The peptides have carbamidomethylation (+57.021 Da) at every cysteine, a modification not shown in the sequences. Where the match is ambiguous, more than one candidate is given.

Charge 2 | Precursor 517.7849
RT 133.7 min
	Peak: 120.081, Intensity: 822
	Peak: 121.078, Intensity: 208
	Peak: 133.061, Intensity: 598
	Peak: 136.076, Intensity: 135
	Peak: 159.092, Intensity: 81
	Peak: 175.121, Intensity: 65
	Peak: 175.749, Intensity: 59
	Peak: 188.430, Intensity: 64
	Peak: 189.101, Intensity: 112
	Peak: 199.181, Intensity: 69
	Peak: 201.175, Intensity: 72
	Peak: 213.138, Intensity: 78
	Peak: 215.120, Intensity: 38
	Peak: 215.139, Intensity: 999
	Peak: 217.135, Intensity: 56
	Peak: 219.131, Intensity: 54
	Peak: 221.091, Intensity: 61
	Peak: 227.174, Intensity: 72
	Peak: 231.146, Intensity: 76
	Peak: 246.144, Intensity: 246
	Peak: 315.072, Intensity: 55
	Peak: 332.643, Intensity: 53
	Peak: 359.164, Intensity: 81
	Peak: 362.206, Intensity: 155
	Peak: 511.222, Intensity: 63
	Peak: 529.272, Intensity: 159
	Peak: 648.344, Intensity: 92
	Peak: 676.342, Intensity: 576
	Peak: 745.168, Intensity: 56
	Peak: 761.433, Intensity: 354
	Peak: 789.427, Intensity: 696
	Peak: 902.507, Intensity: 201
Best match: RSDGIFIIN [confident]
Modified residues: none
Matched intensity: 61%
Peaks accounted for: 120.081 -> imm F | 133.061 -> y1 | 199.181 -> int(II-CO) | 227.174 -> int(II) | 246.144 -> y2 | 359.164 -> b3 | 529.272 -> b5 | 648.344 -> a6 | 676.342 -> b6 | 761.433 -> a7 | 789.427 -> b7 | 902.507 -> b8

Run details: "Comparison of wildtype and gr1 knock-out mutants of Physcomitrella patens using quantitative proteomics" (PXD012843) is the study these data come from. The sample was taken from Physcomitrium patens. The sample: material: protonema; treatment: high light; time: 1 h; mixed genotypes: wild type background (plastid roGFP2 sensor line) and gr1 knockout. The peptides come from proteins digested with trypsin. Mass spectrometer Q Exactive, fragmentation HCD.